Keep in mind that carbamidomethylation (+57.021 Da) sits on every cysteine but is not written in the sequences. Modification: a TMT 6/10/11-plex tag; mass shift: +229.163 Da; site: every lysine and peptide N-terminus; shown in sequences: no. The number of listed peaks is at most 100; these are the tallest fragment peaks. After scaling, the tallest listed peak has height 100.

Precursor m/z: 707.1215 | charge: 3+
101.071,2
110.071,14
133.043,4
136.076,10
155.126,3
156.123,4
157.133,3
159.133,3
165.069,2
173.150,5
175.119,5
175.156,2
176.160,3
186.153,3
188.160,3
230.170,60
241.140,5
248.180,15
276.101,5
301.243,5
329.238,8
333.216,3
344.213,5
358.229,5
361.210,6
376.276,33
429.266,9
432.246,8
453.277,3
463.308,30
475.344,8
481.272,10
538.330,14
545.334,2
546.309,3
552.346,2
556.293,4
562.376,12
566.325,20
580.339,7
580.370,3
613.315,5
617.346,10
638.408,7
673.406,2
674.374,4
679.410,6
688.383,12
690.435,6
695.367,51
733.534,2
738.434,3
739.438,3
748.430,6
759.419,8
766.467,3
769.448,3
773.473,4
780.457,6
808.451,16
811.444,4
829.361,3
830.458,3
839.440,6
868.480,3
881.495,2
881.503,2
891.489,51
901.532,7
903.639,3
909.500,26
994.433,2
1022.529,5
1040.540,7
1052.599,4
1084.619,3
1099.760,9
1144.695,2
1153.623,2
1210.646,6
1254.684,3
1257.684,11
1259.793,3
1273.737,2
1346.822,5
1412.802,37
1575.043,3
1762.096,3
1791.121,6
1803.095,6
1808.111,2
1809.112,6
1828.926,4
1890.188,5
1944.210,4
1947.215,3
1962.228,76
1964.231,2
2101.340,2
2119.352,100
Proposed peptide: VSELKEELKK
ID confidence: 0.90
Mods: only the fixed ones
From protein: Heterogeneous nuclear ribonucleoprotein U (HNRNPU, Q00839)
Species: Homo sapiens
Precursor neutral mass: 2118.343 Da
Stretches of unproven order: S2-E3, L4-E6
Fragment matches: intact tag 230.170 | a1 301.243 | b1 329.238 | y1 376.276 | y2 733.534 | b6 1144.695 | b7 1273.737 | y7 1575.043 | y9 1791.121 | parent 2119.352

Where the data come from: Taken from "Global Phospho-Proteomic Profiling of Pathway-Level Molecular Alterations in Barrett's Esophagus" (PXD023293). In terms of species, the sample is from Homo sapiens. Experimental condition: material: esophageal biopsy; multiplexed: Barrett's esophagus, paired adjacent normal and non-Barrett's control biopsies. Proteolysis was carried out with trypsin. Source instrument: Q Exactive HF-X. Where isotope peaks gave a fragment's charge, it was converted to its singly charged m/z.